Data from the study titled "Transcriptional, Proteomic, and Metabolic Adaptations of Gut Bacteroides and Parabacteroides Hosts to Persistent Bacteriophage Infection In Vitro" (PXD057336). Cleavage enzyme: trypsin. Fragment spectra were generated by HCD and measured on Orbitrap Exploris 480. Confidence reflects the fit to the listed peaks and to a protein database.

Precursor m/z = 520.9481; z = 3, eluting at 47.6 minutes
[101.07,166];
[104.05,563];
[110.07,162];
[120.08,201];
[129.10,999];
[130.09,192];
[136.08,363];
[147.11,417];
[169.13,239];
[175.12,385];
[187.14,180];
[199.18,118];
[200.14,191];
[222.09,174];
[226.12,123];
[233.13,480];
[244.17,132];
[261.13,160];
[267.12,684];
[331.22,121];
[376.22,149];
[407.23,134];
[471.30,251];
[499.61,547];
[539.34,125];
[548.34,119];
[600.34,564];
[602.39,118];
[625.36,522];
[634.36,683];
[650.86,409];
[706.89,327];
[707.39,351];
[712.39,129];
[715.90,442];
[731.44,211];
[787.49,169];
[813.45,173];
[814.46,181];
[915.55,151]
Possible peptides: {"M[+15.9949]ITPQDKELLTQK": "99%"}
Modified residues: oxidation on M1 | Error: -0.3 ppm | Explained intensity: 44% | Measured neutral mass: 1559.822 Da | Residues the ladder does not order: M1-I2, P4-K7, T11-Q12
Fragment annotation: {"101.07": "imm(Q)", "104.05": "imm(M)", "129.10": "y1-H2O", "130.09": "y1-NH3", "147.11": "y1", "233.13": "a2", "261.13": "b2", "376.22": "y3", "471.30": "y4-H2O", "499.61": "parent-CH4SO^3", "600.34": "y10^2", "602.39": "y5", "650.86": "y11^2", "731.44": "y6"}